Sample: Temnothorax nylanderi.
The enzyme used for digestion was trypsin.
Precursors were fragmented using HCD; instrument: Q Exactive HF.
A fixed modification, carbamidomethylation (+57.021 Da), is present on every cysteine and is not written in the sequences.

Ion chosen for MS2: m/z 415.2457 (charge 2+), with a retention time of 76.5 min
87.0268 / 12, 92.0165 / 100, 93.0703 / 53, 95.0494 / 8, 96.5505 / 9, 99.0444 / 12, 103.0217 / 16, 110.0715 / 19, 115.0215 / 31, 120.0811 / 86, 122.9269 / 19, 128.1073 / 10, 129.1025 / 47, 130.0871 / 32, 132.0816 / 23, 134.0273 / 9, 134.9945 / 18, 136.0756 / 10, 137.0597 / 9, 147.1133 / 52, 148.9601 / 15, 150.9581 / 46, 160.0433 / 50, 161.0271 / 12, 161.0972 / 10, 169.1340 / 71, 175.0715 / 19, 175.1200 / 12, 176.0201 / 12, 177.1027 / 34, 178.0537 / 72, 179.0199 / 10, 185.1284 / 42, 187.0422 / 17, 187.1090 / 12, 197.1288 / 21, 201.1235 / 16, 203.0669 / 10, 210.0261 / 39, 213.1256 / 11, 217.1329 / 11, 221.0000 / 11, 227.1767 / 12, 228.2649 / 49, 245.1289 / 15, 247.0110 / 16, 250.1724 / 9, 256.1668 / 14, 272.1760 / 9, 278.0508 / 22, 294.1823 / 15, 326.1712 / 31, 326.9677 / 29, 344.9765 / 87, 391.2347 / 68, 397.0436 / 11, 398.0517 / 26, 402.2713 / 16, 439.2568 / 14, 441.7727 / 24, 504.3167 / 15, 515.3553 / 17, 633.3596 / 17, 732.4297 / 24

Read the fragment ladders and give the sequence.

The precursor ion (m/z 415.2457, charge 2+) has a neutral mass of 828.477 Da.

y series, read from the C-terminus, beginning at water plus a proton (19.018):
y1 147.1133: +128.0955 = K
y3 391.2347: +244.1214 = a gap consistent with F + P, or L/I + M
y4 504.3167: +113.0820 = L/I
y5 633.3596: +129.0429 = E
y6 732.4297: +99.0701 = V
Going from the last y ion to the whole peptide (MH+): 97.05 = P

Starting from a proton (1.007), the b series reads from the N-terminus:
b2 197.1288: +196.1215 = a gap consistent with P + V
b3 326.1712: +129.0424 = E
b4 439.2568: +113.0856 = L/I
Difference between MH+ less water and the last b ion: 372.22 = residues not identified by this step

From these steps alone: PVEL(244.1214 Da)K. Each L may be isoleucine.

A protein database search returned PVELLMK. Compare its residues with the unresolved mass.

The gap of 244.1214 is LM, calculated 244.125.
Whole peptide: calculated 828.478 Da, measured 828.477.

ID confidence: secure
Assigned peaks:
129.1025	y_1-H2O
130.0871	y_1-NH3
147.1133	y_1
169.1340	a_2
197.1288	b_2
326.1712	b_3
391.2347	y_3
439.2568	b_4
504.3167	y_4
633.3596	y_5
732.4297	y_6